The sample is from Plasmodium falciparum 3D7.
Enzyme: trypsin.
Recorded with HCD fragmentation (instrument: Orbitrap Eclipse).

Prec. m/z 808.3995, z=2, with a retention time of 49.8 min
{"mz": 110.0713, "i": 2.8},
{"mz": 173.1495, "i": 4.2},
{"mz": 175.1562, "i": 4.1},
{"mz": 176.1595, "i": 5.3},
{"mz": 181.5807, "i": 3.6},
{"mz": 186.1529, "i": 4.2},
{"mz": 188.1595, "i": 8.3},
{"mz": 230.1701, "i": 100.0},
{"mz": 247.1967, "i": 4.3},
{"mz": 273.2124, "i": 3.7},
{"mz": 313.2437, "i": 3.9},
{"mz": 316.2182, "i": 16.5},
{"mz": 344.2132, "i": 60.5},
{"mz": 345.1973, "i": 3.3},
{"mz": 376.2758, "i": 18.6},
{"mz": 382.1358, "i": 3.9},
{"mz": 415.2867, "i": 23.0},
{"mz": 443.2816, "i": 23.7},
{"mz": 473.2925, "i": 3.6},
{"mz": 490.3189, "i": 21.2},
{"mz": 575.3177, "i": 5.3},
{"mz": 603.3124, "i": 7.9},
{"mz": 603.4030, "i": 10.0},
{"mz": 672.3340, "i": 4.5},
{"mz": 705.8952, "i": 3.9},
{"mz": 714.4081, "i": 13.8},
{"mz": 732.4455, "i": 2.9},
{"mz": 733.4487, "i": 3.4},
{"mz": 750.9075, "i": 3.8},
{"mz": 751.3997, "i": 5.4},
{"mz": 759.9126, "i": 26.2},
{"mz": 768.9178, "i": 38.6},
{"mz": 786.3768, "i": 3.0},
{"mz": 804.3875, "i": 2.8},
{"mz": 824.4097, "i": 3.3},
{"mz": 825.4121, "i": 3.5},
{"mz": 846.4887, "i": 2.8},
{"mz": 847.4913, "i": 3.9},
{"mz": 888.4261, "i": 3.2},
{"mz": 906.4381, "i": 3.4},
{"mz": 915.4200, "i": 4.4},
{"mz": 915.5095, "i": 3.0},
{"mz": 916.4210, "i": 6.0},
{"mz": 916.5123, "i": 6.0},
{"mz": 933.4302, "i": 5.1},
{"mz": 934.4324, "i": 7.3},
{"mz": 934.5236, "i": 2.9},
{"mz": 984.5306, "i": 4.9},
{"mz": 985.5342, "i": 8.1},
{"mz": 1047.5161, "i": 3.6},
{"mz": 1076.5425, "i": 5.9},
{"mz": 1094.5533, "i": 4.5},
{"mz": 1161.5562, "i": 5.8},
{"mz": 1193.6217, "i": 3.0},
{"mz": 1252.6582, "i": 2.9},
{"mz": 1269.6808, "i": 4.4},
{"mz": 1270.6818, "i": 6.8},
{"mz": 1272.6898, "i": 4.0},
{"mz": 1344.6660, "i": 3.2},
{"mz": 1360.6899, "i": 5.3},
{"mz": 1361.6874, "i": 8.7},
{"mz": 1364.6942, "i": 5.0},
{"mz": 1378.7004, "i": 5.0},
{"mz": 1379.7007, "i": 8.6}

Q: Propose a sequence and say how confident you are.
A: [+229.1629]-NVC[+57.0215]S[+79.9663]NEINK[+229.1629]
Confidence in the match: 99%

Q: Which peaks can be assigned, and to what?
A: 376.2758 [y1+], 490.3189 [y2+], 603.4030 [y3+], 732.4455 [y4+], 846.4887 [y5+], 344.2132 [b1+], 443.2816 [b2+], 603.3124 [b3+], 473.2925 [y2-NH3+], 915.5095 [y6-H3PO4+], 672.3340 [b4-H3PO4+], 786.3768 [b5-H3PO4+], 915.4200 [b6-H3PO4+], 316.2182 [a1+], 415.2867 [a2+], 575.3177 [a3+], 230.1701 [intact tag]

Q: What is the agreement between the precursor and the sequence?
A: We calculate m/z 808.3994, so the error is +0.1 ppm.

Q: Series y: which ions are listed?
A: y1, y2, y3, y4 and y5.

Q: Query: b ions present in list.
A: b1, b2 and b3.

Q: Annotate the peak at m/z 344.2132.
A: That peak, m/z 344.2132, is b1+: the first residue (N), charge 1+.